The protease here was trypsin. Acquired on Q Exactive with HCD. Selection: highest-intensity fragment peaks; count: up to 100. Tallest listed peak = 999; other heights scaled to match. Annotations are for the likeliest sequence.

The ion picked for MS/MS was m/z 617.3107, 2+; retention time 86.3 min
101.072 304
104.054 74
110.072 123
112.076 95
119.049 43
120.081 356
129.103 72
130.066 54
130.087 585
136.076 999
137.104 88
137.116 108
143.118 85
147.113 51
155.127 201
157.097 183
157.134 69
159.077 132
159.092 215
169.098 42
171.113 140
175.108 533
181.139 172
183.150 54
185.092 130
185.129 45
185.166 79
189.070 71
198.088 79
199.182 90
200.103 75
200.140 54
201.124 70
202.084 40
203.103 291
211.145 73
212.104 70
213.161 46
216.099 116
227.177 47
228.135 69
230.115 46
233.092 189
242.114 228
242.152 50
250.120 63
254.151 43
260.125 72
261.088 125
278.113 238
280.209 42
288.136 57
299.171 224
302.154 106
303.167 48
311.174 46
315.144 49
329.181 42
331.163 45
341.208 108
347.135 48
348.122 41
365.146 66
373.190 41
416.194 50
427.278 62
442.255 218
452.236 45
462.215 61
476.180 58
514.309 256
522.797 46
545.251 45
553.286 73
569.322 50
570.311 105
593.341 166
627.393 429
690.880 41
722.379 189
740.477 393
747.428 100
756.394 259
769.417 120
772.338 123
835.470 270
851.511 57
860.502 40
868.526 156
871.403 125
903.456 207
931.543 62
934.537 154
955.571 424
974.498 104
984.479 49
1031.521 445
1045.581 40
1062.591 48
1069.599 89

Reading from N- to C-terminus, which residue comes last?
Lysine, i.e. K.

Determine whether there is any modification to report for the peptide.
Reportable modification: yes; a heavy SILAC label on K10.

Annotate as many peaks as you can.
Imm-Q: 101.072
Imm-F: 120.081
y1-H2O: 137.116
y1: 155.127
Imm-W: 159.092
a2: 175.108
b2-H2O: 185.092
b2: 203.103
internal-TGA-H2O: 212.104
internal-TGA: 230.115
b3-H2O: 242.114
b3: 260.125
a4: 303.167
b4: 331.163
y2: 341.208
internal-WQT: 416.194
y3: 442.255
y6²⁺: 452.236
internal-FWQ: 462.215
y4-NH3: 553.286
y4: 570.311
y5: 756.394
y6: 903.456
y7: 974.498
y8: 1031.521

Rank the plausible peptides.
TTGAFWQTWK[+8.0142], 0.99

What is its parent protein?
Pre-mRNA-splicing factor SYF1 (XAB2, Q9HCS7), residues 699 to 708.

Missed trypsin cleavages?
Zero.

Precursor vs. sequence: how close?
The expected m/z is 617.3108, making the error -0.1 ppm.